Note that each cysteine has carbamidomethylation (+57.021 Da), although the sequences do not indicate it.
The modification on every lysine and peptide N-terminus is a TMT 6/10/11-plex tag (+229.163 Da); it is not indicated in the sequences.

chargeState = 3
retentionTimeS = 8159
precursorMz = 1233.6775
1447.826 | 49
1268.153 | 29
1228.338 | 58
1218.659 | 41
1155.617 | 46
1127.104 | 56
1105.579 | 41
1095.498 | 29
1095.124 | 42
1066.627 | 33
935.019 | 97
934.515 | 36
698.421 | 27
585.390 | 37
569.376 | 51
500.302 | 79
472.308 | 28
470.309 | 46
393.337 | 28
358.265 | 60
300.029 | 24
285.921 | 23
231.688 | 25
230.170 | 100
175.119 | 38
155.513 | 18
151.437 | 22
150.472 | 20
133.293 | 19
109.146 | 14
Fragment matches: 175.119 -> y1, 230.170 -> tag ion, 358.265 -> a2, 470.309 -> y4, 472.308 -> a3, 500.302 -> b3, 569.376 -> y5, 698.421 -> y6, 934.515 -> b14²⁺, 1066.627 -> y10, 1095.124 -> y19²⁺, 1105.579 -> b10, 1218.659 -> b11, 1447.826 -> y14
Best match: GVNIGGAGSYIYEKPSAEGPQVTGPIEVPVVR
ID confidence: 90%
Intensity explained: 55%; Cleavages seen: 11 of 31; Species: Felis catus; Order not shown by the fragments: G1-N3, I4-Y10, Y12-E13, P15-E18, G19-V22, T23-I26, P29-V31

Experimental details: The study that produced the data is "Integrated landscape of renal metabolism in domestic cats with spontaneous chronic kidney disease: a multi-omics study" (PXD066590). The sample was obtained from Felis catus. Experimental condition: material: kidney cortex. The protease used was trypsin. What were the spectra measured on? Orbitrap Fusion Lumos.